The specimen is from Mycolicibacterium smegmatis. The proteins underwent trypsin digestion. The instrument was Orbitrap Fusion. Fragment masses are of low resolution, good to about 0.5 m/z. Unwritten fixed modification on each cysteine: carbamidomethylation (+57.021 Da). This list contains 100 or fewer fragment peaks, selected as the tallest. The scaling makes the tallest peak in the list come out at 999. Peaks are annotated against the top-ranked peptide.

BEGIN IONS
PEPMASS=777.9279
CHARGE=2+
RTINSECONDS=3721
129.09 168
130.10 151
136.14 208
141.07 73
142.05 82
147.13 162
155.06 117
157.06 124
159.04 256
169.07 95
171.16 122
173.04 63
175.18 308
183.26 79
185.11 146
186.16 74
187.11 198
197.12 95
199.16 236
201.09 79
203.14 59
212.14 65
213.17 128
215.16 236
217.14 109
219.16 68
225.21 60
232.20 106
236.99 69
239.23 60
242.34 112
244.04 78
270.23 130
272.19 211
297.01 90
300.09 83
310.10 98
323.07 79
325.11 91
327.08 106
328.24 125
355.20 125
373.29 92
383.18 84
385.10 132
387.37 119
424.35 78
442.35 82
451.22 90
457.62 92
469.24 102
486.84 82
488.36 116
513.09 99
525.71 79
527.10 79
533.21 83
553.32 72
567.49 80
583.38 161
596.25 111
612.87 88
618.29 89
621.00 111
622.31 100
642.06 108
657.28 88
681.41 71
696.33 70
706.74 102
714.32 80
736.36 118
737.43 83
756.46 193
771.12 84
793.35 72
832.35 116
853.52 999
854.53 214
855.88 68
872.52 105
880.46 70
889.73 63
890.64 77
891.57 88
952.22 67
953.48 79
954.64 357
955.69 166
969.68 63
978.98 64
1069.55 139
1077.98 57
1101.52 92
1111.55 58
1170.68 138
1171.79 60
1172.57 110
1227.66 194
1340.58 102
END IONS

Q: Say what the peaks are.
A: y1 at 175.18, y2 at 272.19, y8 at 756.46, y9 at 853.52, y10 at 954.64, y11 at 1069.55, y12 at 1170.68, y13 at 1227.66, b2 at 215.16, b3 at 328.24, y1-H2O at 157.06, y7-H2O at 681.41, b2-H2O at 197.12, b6-H2O at 583.38, a2 at 187.11, y9 13C at 854.53, y10 13C at 955.69, y12 13C at 1171.79

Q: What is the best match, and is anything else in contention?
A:
  LTLGTDTPGGTGVIPR (0.99)